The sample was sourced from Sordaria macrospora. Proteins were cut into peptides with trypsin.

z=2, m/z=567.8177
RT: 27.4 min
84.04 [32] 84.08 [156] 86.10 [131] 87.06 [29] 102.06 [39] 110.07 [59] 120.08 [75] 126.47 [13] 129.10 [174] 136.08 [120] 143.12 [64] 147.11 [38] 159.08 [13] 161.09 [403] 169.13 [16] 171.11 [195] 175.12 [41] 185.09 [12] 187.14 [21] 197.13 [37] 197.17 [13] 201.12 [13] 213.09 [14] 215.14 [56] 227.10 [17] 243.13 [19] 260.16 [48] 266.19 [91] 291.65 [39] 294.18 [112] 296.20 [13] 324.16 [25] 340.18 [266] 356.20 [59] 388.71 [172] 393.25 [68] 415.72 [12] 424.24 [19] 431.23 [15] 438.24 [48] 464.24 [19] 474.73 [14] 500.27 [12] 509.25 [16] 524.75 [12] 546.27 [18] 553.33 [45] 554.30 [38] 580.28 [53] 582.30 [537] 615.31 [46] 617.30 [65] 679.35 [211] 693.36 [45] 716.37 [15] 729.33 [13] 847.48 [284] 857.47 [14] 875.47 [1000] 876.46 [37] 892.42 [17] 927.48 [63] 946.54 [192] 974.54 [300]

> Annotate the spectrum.
161.09 = y2 +AA, 260.16 = y3 +V, 553.33 = y6 +PPV, 356.20 = b3 +RAQ, 582.30 = b5 +PE, 291.65 = b5²⁺, 679.35 = b6 +P, 340.18 = b6²⁺, 388.71 = b7²⁺ +P, 875.47 = b8 +V, 438.24 = b8²⁺, 974.54 = b9 +V, 554.30 = a5, 847.48 = a8, 946.54 = a9, 143.12 = internal-VA-CO, 169.13 = internal-PV-CO, 171.11 = internal-VA, 197.13 = internal-PV, 227.10 = internal-PE, 294.18 = internal-PPV, 324.16 = internal-PEP, 393.25 = internal-PPVV, 84.04 = E-H2O immonium, 102.06 = E immonium

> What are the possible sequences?
RAQPEPPVVAA
Confidence: 99%

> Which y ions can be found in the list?
y2, y3 and y6.

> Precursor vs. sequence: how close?
That is an error of +1.4 ppm, since the calculated m/z is 567.8169.

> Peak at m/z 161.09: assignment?
The peak at m/z 161.09 is assigned to y2, which represents the last 2 residues (AA), charge 1+.

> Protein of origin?
Uncharacterized protein (SMACR_06292, A0A8S8ZWH9), residues 568 to 578.